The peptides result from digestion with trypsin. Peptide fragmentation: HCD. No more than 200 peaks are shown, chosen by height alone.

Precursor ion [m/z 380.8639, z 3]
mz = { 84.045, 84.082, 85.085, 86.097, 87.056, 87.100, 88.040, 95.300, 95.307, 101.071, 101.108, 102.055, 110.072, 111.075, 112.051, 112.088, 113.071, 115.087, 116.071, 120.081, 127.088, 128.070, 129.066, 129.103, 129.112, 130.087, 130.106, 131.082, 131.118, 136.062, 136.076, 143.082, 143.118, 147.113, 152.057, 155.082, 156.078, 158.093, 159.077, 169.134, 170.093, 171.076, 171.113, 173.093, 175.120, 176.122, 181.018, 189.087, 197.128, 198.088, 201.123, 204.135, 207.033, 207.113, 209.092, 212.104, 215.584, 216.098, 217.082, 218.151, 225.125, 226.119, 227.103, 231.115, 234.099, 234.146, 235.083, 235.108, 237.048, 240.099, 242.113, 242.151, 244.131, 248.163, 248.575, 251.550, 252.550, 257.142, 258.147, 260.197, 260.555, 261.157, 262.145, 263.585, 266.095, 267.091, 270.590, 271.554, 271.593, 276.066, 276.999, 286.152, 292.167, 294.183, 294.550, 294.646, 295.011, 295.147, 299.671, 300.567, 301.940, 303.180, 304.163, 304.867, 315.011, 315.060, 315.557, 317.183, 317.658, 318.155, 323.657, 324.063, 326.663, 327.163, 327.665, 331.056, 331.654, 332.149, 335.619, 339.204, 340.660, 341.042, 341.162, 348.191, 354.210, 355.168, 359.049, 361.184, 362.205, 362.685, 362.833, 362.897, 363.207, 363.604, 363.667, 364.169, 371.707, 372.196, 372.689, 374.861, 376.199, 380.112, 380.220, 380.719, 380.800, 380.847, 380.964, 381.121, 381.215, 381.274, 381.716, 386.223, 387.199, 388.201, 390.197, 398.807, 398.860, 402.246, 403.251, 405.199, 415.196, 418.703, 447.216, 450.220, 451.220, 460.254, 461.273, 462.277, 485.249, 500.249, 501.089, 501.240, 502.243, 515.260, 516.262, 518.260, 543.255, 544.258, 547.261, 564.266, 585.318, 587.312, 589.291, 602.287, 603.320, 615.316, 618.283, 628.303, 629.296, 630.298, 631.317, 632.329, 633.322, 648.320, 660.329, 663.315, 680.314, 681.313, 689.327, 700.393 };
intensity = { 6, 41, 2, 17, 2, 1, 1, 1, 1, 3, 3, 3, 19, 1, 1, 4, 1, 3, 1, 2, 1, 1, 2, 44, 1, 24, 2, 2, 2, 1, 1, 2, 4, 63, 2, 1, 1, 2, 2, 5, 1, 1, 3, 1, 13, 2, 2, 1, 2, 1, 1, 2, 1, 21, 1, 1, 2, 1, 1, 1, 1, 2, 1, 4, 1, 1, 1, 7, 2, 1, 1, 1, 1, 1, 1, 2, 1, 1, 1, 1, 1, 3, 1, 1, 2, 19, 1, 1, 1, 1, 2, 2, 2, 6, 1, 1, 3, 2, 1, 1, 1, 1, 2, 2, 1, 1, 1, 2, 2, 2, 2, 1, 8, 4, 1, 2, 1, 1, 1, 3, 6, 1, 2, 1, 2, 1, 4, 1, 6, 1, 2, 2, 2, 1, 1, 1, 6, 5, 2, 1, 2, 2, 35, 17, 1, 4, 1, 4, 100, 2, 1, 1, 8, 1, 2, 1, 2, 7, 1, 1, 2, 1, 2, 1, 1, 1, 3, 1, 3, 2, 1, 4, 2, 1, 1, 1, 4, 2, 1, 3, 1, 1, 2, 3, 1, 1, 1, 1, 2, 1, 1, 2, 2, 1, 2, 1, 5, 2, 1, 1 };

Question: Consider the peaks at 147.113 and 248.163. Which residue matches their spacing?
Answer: Gap 101.050: threonine (T), residue mass 101.048.

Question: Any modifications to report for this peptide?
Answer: No, none to report.

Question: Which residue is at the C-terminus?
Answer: Lysine, i.e. K.

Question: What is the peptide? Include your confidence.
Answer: EREQHVGGTK [near certain]

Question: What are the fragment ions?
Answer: 84.045 [immonium E-H2O], 84.082 [immonium K-NH3], 85.085 [immonium K-NH3 isotope], 101.071 [immonium Q], 101.108 [immonium K], 102.055 [a1], 110.072 [immonium H], 111.075 [immonium H isotope], 112.088 [immonium R-NH3], 116.071 [y2-NH3++], 129.103 [y1-H2O], 130.087 [y1-NH3], 130.106 [y1-H2O isotope], 147.113 [y1], 173.093 [y4-NH3++], 198.088 [GGT-H2O internal], 216.098 [GGT internal], 248.163 [y2], 286.152 [b2], 299.671 [y6++], 331.654 [b5-H2O++], 332.149 [b5-NH3++], 340.660 [b5++], 341.162 [b5++ isotope], 362.205 [y4], 374.861 [p-H2O+++], 387.199 [a3], 388.201 [a3 isotope], 390.197 [b6++], 415.196 [b3], 418.703 [b7++], 447.216 [b8++], 461.273 [y5], 462.277 [y5 isotope], 515.260 [a4], 543.255 [b4], 544.258 [b4 isotope], 680.314 [b5], 681.313 [b5 isotope]

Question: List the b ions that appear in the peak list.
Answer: b2, b3, b4, b5, b6, b7 and b8.

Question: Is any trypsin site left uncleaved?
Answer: 1; cleavage was missed after R2.

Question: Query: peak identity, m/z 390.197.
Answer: m/z 390.197, ion b6++, the first 6 residues (EREQHV), charge 2+.